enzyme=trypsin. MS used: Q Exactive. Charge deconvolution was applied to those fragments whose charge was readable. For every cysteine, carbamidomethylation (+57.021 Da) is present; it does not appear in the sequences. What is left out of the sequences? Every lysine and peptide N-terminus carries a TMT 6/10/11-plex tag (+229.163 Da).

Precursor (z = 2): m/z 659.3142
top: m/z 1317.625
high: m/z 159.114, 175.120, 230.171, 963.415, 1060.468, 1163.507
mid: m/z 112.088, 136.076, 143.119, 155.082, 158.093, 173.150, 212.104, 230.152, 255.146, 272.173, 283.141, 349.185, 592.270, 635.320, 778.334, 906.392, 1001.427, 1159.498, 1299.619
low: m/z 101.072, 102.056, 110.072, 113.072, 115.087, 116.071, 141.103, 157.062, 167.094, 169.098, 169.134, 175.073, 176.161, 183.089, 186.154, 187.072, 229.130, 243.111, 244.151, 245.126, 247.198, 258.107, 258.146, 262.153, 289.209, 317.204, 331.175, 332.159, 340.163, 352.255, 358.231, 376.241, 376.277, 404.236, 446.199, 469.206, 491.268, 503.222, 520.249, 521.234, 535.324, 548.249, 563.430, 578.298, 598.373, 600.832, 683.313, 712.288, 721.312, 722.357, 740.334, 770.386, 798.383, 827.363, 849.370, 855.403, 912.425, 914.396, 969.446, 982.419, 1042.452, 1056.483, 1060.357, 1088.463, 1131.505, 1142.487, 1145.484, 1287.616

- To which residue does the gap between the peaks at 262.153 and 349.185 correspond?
  Between the peaks lies a gap of 87.032, matching serine (S), for which the residue mass is 87.032.

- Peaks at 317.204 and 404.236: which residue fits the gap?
  The step is 87.032; serine (S) has residue mass 87.032 and matches it.

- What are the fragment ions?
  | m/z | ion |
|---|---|
| 175.12 | y1 |
| 262.15 | y2 |
| 349.19 | y3 |
| 520.25 | y6 |
| 683.31 | y7 |
| 740.33 | y8 |
| 827.36 | y9 |
| 914.40 | y10 |
| 1001.43 | y11 |
| 317.20 | b1 |
| 404.24 | b2 |
| 491.27 | b3 |
| 578.30 | b4 |
| 635.32 | b5 |
| 798.38 | b6 |
| 855.40 | b7 |
| 912.43 | b8 |
| 969.45 | b9 |
| 1056.48 | b10 |
| 158.09 | y1-NH3 |
| 245.13 | y2-NH3 |
| 331.18 | y3-H2O |
| 332.16 | y3-NH3 |
| 446.20 | y5-NH3 |
| 503.22 | y6-NH3 |
| 289.21 | a1 |
| 376.24 | a2 |
| 770.39 | a6 |
| 1317.63 | precursor |
| 112.09 | immonium R-NH3 |
| 136.08 | immonium Y |
| 230.17 | intact tag |

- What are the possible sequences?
  - SSSSGYGGGSSR, 99%

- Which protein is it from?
  Keratin, type I cytoskeletal 9 (KRT9, P35527, Homo sapiens), residues 48 to 59.

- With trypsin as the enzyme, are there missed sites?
  Missed sites: 0.

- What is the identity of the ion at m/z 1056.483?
  The ion at m/z 1056.483 is b10, corresponding to the first 10 residues (SSSSGYGGGS), charge 1+.